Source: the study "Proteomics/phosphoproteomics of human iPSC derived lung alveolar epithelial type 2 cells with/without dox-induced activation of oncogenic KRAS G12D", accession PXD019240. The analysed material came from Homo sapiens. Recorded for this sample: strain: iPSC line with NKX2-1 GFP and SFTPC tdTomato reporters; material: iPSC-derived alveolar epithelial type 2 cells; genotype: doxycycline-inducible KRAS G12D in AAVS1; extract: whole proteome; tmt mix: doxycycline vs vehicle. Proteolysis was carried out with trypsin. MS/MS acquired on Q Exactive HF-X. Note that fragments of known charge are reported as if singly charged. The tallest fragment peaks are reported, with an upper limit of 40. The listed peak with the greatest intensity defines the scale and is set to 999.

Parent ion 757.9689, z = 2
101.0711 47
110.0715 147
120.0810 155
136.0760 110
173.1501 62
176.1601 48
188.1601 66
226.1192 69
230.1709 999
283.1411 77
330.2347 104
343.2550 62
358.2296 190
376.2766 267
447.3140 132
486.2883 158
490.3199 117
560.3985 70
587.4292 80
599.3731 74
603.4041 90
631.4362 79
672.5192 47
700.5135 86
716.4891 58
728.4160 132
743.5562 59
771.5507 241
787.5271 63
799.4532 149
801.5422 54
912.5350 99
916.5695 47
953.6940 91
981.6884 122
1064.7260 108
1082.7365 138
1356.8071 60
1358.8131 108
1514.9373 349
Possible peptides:
* [+229.1629]-QQLEALLNK[+229.1629] (confidence 0.99)
PTMs: a TMT 6/10/11-plex tag on the N-terminus and a TMT 6/10/11-plex tag on K9 | Elemental formula: C62[13C]8H121N15[15N]2O19 | Matched intensity: 56% | Bond coverage: 8 of 8 | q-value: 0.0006 | From protein: N-alpha-acetyltransferase 38, NatC auxiliary subunit (NAA38, Q9BRA0) | Residues: 43-51 | Organism: Homo sapiens | Observed mass: 1513.923 Da | Residues the ladder does not order: none
Peak labels: 376.2766: y1, 490.3199: y2, 603.4041: y3, 716.4891: y4, 787.5271: y5, 916.5695: y6, 358.2296: b1, 486.2883: b2, 599.3731: b3, 728.4160: b4, 799.4532: b5, 912.5350: b6, 330.2347: a1, 1514.9373: prec, 101.0711: Imm-Q, 230.1709: whole tag